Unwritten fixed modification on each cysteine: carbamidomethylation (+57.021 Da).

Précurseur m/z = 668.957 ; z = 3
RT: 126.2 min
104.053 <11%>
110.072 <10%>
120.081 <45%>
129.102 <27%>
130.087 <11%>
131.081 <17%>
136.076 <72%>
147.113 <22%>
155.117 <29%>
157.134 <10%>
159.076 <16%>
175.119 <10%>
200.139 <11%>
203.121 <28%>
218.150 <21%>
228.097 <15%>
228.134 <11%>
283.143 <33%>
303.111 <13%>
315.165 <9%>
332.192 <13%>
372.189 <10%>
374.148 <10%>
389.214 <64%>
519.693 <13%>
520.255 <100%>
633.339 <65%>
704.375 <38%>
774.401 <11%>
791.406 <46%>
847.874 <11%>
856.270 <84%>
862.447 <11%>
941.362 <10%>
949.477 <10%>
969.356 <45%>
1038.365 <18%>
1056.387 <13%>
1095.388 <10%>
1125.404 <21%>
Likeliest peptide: YFDSFGDLSSASAIMGNAK with an aluminium ion in place of three protons (+23.958 Da); the site is not settled
P(correct): 0.90
Runners-up: n/a
Fragment assignments: 104.053 is imm M; 120.081 is imm F; 129.102 is y1-H2O; 130.087 is y1-NH3; 131.081 is int. SA-CO; 136.076 is imm Y; 147.113 is y1; 159.076 is int. SA; 200.139 is y2-H2O; 218.150 is y2; 283.143 is a2; 303.111 is int. MGN; 315.165 is y3-NH3; 332.192 is y3; 372.189 is y4-NH3; 374.148 is int. MGNA; 389.214 is y4; 520.255 is y5; 633.339 is y6; 704.375 is y7; 791.406 is y8; 847.874 is y17(2+); 856.270 is b7; 862.447 is y9; 941.362 is a8; 949.477 is y10; 969.356 is b8; 1056.387 is b9; 1125.404 is b10-H2O

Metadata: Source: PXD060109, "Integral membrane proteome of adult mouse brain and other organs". Source organism: Mus musculus. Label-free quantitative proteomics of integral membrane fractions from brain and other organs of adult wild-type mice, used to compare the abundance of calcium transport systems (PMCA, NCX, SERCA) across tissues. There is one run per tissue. The enzyme used for digestion was trypsin.